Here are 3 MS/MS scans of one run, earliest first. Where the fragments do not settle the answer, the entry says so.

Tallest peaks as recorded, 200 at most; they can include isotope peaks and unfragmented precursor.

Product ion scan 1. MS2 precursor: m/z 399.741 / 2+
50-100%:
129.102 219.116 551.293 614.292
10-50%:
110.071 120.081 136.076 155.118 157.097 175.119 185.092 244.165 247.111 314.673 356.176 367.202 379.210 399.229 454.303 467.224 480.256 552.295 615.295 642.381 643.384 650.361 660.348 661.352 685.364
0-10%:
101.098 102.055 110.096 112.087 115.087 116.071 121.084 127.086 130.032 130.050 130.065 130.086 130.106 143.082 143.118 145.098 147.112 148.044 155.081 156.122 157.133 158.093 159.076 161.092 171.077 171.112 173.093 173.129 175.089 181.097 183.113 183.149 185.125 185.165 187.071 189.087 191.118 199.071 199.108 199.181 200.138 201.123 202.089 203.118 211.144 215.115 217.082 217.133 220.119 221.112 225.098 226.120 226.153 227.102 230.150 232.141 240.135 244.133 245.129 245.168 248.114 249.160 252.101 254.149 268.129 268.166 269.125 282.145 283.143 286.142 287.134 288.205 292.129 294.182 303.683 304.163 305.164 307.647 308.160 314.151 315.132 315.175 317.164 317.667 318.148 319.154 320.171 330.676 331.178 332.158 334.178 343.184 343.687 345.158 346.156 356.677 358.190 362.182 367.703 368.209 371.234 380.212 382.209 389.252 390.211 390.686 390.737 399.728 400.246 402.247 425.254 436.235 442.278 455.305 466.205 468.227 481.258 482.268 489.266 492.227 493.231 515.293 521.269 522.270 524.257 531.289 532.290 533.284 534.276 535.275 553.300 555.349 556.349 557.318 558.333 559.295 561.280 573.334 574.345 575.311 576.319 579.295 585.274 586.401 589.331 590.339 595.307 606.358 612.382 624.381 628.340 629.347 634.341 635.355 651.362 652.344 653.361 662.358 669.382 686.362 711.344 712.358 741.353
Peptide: GVSTPLPK
ID confidence: 95%
Peak assignments:
129.102  a2
130.086  y1-NH3
147.112  y1
157.097  b2
226.120  b3-H2O
226.153  y2-H2O
244.165  y2
245.168  y2 isotope
390.737  precursor-H2O 2+
454.303  y4
455.305  y4 isotope
555.349  y5
556.349  y5 isotope
642.381  y6
643.384  y6 isotope
Further peaks fit a co-eluting peptide: M(ox)VATFGR (2+, m/z 399.20): y1 175.119, y2 232.141, b2 247.111, b3 318.148, y3 379.210, y4 480.256, y5 551.293, y6 650.361

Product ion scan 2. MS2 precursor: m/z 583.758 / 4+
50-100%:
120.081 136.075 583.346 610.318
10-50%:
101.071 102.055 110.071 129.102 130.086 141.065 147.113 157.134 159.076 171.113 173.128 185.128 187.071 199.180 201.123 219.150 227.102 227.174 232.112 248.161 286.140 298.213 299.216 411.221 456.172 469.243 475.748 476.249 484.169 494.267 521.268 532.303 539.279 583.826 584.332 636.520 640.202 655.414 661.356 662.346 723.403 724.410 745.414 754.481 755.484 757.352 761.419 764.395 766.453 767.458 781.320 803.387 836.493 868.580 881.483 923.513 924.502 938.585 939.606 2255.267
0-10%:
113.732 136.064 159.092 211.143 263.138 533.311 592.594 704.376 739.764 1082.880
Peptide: no reliable match

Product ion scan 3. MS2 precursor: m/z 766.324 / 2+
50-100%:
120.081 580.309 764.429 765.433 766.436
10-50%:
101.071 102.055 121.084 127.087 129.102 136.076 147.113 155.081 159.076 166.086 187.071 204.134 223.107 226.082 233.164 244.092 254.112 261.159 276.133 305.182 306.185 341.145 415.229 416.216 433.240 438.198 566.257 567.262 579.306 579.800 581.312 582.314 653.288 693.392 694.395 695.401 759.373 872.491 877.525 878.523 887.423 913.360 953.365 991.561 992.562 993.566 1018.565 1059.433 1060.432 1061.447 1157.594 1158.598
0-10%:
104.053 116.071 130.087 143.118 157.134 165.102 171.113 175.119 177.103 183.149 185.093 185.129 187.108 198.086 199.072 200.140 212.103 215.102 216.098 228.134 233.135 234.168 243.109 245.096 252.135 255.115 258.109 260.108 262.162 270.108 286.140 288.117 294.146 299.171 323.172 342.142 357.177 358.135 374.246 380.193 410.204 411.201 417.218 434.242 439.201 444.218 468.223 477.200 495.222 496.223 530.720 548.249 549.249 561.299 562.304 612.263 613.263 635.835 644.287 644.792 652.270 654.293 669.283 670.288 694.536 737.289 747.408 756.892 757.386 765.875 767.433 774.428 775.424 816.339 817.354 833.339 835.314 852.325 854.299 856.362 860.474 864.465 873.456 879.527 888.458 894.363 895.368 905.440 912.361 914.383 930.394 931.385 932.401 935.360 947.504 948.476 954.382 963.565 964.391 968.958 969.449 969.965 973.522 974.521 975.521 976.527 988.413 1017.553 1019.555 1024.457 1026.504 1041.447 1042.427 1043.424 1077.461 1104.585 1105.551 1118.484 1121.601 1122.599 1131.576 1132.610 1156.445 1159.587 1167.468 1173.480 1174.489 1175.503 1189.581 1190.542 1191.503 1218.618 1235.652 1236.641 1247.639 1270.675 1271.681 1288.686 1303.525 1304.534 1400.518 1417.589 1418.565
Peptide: TSFGC(cam)DEGVVDAAGF
ID confidence: 80%
Peak assignments:
102.055  E immonium
120.081  F immonium
121.084  F immonium isotope
166.086  y1
223.107  y2
276.133  y3-H2O
294.146  y3
854.299  b8
935.360  b9-H2O
953.365  b9
1167.468  b11

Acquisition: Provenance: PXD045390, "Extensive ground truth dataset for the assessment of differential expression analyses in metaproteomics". For digestion, trypsin was used. Fragment spectra were generated by HCD and measured on Orbitrap Exploris 480.